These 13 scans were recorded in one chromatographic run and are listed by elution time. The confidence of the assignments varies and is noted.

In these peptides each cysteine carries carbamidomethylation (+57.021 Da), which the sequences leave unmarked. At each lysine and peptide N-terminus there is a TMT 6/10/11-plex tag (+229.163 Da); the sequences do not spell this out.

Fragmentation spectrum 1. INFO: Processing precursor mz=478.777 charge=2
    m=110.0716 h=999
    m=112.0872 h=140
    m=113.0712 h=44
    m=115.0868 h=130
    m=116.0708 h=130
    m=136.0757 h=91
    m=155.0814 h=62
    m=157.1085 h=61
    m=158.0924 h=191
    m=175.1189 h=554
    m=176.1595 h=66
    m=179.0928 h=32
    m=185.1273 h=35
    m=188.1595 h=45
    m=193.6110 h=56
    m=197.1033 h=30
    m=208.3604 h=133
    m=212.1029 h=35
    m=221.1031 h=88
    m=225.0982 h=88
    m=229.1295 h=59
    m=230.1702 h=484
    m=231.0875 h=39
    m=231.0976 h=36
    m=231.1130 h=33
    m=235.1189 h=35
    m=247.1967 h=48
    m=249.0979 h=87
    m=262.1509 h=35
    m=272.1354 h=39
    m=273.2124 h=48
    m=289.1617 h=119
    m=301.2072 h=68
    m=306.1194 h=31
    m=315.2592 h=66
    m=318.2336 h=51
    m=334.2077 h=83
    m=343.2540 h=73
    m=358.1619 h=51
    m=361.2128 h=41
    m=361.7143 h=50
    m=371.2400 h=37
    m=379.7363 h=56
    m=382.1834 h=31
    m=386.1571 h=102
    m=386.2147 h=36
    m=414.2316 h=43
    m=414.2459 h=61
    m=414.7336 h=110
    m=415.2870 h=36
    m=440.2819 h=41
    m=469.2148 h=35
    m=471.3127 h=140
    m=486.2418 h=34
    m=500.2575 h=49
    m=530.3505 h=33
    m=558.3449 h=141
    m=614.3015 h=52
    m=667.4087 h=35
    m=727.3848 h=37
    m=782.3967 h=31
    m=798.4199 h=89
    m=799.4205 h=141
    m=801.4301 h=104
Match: LGAHSSR (35%)
Explained peaks:
175.1189,y1 +R
262.1509,y2 +S
486.2418,y4 +HS
614.3015,y6 +GA
343.2540,b1 +L
471.3127,b3 +GA
157.1085,y1-H2O
158.0924,y1-NH3
469.2148,y4-NH3
315.2592,a1
110.0716,imm(H)
112.0872,imm(R-NH3)
230.1702,cleaved tag

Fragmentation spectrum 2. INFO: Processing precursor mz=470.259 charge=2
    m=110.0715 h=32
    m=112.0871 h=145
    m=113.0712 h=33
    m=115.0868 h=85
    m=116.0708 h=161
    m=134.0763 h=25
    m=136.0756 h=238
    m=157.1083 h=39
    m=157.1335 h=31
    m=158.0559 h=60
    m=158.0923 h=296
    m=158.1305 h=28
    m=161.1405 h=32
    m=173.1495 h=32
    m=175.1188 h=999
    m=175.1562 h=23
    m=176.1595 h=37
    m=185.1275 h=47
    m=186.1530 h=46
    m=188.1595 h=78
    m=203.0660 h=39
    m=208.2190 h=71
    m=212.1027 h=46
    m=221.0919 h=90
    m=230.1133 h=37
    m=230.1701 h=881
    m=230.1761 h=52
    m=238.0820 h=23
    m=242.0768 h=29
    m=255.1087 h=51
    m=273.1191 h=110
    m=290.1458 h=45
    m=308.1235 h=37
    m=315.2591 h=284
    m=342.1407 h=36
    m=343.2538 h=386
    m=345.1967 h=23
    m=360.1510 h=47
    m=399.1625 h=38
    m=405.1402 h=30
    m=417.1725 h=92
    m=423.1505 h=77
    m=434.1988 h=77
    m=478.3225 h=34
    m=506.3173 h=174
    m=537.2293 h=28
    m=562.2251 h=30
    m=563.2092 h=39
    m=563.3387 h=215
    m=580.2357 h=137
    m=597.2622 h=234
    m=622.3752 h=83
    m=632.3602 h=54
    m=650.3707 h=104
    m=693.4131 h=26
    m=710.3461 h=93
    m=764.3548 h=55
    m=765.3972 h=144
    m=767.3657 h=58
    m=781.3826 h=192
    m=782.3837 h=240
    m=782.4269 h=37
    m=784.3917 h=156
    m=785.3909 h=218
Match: unidentified

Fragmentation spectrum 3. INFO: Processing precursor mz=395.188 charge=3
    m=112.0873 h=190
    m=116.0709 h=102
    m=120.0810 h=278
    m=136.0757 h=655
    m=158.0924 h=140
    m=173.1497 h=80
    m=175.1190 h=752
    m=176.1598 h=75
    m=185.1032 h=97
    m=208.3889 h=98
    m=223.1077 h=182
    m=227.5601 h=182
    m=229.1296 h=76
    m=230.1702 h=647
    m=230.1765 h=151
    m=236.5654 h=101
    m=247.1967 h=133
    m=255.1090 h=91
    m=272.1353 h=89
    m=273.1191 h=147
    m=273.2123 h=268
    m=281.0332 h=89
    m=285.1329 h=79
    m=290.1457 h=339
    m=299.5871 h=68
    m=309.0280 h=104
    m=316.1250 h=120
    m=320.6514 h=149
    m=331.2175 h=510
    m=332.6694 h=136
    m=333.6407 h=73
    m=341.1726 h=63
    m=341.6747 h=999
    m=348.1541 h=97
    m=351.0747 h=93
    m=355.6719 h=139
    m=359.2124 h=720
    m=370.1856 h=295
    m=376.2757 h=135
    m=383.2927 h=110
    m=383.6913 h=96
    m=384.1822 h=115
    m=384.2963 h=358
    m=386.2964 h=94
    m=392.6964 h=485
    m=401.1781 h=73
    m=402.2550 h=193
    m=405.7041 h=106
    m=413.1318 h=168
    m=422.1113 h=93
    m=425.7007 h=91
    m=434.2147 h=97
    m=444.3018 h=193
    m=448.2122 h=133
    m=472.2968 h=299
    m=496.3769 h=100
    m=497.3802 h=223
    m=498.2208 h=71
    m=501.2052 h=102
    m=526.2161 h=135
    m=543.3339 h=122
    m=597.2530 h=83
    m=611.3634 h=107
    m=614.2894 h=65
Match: unidentified

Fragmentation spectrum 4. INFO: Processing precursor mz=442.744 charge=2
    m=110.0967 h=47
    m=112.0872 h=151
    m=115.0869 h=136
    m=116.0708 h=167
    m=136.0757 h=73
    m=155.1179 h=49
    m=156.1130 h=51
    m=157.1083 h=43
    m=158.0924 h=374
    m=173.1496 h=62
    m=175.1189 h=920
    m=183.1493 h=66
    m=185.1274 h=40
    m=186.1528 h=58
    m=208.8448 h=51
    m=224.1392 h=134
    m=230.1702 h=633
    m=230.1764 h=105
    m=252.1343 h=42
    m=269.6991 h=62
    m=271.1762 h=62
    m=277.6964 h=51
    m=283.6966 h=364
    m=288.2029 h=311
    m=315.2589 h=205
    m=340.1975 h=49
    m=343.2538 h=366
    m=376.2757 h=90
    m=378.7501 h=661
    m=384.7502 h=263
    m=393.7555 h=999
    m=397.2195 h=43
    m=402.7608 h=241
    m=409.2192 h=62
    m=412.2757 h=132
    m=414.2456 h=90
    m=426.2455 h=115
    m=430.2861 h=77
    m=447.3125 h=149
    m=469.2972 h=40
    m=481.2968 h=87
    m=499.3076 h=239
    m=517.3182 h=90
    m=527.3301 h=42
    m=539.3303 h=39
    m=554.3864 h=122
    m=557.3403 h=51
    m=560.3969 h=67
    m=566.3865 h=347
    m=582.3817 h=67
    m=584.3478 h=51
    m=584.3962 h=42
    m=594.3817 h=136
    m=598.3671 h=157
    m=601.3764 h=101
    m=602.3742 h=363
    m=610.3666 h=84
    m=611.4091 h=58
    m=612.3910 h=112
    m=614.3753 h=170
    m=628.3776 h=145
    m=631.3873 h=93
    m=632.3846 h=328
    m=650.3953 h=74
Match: unassigned

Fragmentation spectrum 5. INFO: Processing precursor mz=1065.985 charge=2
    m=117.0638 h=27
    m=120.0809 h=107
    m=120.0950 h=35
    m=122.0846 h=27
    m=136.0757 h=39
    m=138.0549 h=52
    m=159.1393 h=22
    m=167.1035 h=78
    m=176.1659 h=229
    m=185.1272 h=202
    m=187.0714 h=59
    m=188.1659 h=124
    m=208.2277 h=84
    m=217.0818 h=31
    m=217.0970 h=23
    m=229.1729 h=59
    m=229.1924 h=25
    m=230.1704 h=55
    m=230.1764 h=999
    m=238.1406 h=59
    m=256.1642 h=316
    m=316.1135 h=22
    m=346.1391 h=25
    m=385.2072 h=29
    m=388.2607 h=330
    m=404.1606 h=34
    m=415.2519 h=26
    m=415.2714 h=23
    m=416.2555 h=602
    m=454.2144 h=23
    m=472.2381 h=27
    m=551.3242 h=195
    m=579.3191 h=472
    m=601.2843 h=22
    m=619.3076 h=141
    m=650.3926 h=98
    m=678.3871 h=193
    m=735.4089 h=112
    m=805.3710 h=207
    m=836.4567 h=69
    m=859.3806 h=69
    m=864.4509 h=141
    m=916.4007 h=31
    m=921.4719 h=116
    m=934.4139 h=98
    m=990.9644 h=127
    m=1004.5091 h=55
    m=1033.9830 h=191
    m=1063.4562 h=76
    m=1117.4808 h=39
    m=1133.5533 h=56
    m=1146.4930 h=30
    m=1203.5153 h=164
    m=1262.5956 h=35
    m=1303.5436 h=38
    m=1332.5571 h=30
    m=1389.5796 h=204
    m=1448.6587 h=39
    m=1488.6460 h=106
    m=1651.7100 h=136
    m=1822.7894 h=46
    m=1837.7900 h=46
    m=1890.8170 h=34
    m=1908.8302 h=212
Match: unknown

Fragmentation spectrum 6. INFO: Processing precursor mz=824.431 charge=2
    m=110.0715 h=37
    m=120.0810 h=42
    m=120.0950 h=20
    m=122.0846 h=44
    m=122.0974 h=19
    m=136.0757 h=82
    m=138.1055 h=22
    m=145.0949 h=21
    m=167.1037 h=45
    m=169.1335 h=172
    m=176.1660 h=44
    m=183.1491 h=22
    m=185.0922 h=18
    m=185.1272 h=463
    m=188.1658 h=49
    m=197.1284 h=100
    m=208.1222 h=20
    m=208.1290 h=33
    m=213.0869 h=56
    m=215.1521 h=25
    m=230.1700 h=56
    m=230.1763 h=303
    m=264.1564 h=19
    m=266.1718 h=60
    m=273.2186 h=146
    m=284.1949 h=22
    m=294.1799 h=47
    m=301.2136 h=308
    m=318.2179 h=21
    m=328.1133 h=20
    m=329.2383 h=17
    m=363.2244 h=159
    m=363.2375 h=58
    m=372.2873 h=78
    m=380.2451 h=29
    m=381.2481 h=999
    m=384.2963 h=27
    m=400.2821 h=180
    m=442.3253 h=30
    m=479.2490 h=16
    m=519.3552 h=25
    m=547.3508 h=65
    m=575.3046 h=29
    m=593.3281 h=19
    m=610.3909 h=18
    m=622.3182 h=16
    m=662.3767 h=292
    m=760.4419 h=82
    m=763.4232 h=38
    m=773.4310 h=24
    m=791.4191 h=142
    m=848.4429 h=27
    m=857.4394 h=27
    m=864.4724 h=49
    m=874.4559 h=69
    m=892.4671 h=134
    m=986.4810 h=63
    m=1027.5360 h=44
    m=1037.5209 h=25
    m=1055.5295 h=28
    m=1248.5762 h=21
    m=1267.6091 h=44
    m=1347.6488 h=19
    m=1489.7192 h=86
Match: unassigned

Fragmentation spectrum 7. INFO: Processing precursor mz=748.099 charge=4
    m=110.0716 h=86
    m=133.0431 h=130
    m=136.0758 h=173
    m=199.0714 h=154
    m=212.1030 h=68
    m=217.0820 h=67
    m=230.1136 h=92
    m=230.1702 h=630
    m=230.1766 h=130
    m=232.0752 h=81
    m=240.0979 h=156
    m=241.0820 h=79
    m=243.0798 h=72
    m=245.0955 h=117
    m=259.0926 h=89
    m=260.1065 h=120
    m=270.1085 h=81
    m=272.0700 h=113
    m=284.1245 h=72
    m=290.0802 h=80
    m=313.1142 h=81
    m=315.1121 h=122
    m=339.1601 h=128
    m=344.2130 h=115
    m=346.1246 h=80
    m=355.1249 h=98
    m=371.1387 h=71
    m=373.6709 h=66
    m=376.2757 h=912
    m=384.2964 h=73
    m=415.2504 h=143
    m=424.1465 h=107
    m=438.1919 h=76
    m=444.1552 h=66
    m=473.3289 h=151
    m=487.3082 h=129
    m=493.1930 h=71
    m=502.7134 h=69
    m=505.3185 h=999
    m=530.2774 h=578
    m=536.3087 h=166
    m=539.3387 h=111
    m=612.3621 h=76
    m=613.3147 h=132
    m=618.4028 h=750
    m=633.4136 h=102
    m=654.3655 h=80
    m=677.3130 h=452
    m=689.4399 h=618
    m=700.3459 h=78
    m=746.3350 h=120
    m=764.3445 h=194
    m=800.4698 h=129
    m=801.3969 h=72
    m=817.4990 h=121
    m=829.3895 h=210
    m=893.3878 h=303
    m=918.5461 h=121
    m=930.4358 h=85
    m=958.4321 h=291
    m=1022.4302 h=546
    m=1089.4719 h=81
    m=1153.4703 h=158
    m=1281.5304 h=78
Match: unassigned

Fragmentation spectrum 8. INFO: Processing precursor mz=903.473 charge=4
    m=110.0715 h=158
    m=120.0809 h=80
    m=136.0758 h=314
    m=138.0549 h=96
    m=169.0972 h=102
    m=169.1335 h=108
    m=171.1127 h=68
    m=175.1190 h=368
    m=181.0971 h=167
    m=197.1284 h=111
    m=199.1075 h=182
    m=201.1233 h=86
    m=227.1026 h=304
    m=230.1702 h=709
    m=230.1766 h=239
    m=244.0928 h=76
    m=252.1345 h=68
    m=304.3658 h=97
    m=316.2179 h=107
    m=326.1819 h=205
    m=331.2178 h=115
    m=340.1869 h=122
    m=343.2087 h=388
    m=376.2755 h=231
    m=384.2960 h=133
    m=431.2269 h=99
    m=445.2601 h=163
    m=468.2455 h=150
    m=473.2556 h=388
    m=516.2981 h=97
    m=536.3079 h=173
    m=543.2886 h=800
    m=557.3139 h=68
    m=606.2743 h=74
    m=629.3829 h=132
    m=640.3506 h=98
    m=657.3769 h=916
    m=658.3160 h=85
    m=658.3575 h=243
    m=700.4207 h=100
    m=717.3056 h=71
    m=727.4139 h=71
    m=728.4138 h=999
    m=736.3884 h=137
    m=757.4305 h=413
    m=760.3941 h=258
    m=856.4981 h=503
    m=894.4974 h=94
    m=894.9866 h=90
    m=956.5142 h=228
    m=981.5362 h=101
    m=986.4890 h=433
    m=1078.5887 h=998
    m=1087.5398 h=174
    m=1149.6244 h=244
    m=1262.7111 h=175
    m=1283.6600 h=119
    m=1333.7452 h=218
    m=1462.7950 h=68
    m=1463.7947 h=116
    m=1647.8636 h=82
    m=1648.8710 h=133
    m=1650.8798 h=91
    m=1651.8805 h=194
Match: not identified

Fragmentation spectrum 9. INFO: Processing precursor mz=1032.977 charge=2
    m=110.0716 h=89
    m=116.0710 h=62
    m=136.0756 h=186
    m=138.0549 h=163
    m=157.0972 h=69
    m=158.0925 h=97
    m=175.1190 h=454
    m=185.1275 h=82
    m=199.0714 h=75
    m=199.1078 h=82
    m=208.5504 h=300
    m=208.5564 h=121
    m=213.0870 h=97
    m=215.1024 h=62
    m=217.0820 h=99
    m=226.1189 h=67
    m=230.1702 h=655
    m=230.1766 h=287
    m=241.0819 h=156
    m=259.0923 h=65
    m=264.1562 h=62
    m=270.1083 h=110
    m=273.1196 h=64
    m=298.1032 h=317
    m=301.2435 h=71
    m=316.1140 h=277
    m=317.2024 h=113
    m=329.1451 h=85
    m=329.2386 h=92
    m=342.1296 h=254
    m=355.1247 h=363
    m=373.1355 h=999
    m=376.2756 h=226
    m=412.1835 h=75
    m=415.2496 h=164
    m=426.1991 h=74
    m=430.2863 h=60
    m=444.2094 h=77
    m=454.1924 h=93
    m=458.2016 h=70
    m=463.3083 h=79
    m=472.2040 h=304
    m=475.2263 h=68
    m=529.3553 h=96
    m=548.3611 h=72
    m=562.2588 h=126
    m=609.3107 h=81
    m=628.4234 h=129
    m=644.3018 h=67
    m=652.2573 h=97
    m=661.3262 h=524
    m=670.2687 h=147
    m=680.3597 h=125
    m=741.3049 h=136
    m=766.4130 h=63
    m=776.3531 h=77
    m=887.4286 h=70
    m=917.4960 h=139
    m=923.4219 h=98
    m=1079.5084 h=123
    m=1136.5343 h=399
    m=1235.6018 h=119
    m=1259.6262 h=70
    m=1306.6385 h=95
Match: unknown

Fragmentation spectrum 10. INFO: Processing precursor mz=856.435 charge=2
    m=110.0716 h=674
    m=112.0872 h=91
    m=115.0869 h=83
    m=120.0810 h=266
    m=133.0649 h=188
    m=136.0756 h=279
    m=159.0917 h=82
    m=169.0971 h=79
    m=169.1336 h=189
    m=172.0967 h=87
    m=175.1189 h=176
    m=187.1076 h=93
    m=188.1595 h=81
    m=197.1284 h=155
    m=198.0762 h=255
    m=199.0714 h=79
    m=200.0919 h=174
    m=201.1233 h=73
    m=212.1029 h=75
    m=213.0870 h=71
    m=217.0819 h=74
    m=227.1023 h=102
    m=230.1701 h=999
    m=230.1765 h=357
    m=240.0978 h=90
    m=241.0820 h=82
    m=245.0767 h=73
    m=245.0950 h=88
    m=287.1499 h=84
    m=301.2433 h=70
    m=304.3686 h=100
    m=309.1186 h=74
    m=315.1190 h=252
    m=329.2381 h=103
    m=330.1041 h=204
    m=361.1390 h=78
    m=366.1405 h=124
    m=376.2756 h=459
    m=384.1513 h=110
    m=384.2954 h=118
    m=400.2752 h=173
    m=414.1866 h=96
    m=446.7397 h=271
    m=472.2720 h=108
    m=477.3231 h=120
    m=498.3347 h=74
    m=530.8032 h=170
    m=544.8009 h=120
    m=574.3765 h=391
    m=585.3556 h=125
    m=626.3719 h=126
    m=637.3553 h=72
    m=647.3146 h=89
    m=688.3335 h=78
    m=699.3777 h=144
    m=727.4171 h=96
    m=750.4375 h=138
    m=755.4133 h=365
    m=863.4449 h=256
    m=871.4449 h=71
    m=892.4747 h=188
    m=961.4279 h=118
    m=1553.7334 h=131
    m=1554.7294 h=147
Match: unknown

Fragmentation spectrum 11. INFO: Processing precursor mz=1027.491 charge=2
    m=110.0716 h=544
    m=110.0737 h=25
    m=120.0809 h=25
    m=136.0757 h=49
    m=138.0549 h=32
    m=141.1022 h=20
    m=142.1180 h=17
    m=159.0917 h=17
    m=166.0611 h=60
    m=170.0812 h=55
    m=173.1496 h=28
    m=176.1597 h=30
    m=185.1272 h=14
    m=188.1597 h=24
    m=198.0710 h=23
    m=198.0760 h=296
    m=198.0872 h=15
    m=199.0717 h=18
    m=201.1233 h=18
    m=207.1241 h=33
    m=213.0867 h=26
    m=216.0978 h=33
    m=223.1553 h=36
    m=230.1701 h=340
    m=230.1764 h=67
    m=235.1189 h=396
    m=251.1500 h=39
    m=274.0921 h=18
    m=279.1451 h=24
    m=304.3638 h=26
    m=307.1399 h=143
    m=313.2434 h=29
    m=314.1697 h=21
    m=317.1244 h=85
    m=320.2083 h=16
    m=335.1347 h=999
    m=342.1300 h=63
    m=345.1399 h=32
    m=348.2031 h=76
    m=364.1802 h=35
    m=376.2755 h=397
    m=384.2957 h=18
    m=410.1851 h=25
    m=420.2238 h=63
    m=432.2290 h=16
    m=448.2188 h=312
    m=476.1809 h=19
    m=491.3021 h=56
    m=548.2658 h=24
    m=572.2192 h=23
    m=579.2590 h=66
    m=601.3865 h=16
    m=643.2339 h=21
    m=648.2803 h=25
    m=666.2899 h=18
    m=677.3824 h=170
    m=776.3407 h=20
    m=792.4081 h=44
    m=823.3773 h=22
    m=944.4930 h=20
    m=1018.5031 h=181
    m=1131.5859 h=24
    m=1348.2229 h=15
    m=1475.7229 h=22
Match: no reliable match

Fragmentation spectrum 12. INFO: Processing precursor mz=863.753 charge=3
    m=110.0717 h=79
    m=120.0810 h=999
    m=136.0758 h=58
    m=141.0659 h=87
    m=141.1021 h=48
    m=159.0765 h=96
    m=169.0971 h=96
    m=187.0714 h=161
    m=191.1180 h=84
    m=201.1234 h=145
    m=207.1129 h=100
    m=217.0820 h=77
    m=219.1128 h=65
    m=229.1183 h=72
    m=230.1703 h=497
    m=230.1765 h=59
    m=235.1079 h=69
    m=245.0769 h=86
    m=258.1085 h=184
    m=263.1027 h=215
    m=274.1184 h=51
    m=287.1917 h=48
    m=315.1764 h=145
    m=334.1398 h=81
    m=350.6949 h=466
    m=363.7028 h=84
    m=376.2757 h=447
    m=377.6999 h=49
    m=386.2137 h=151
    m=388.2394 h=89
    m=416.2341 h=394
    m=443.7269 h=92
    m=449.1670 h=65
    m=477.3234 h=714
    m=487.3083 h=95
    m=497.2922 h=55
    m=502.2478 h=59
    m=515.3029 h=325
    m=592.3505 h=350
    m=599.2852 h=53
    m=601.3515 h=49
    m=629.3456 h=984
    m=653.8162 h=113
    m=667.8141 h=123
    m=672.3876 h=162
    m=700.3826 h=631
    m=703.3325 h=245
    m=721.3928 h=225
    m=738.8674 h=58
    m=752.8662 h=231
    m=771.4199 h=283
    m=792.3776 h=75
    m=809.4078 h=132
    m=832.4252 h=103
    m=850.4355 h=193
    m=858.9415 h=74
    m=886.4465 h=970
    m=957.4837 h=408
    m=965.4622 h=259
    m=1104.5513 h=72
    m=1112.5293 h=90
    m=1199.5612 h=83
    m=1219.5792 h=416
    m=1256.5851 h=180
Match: unassigned

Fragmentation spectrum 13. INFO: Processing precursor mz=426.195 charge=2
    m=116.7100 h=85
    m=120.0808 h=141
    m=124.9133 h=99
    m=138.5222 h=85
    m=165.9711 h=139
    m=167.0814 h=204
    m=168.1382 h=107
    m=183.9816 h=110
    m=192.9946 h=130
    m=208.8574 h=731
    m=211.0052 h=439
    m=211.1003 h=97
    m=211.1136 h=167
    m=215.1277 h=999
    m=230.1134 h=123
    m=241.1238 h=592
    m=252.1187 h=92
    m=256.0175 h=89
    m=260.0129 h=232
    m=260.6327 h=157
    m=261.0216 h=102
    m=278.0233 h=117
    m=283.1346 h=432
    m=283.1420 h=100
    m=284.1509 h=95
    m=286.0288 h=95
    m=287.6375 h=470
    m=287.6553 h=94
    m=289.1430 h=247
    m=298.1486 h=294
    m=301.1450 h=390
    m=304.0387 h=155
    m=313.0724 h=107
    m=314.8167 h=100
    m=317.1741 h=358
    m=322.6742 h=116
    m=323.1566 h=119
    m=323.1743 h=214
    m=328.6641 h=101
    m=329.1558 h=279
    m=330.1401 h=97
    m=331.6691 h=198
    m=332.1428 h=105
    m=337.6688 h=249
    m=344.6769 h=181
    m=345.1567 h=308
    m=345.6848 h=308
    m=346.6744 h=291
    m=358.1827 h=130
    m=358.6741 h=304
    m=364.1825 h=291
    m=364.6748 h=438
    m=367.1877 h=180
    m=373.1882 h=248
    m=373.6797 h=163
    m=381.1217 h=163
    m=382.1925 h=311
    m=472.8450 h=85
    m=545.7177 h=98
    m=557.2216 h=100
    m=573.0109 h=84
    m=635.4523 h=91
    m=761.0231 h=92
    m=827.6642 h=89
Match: unknown

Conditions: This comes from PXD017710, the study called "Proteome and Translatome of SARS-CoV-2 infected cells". The sample was obtained from Homo sapiens. The sample: run type: fraction series; material: cells; fraction: 2. The digest was prepared with trypsin. Instrument: Q Exactive HF (fragmentation by HCD).